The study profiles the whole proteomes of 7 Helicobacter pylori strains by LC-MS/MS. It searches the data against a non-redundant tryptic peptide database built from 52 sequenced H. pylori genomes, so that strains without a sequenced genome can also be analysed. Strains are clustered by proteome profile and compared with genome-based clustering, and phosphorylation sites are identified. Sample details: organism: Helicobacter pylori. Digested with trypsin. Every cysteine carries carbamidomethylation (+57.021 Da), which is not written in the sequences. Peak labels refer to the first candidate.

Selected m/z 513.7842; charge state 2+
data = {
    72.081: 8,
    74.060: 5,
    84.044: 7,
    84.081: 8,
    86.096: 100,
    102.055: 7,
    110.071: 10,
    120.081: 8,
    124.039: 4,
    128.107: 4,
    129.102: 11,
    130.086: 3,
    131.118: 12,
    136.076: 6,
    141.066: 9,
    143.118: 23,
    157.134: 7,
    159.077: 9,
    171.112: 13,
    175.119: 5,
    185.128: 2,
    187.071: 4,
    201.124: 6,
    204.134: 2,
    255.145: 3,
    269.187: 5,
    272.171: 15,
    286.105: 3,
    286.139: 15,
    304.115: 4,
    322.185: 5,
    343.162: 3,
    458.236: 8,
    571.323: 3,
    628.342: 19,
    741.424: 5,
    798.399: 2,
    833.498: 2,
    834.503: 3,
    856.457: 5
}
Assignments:
* 175.119 = y1 +R
* 272.171 = y2 +P
* 458.236 = y4 +GE
* 571.323 = y5 +I
* 628.342 = y6 +G
* 741.424 = y7 +L
* 856.457 = y8 +D
* 171.112 = b2 +GL
* 286.139 = b3 +D
* 255.145 = y2-NH3
* 143.118 = a2
* 159.077 = internal-GE-CO
* 187.071 = internal-GE
* 84.044 = immonium E-H2O
* 86.096 = immonium L/I
* 102.055 = immonium E
Candidates: {"GLDLGIGEPR": "secure"}
Modifications: none; Calculated mass: 1025.5506 Da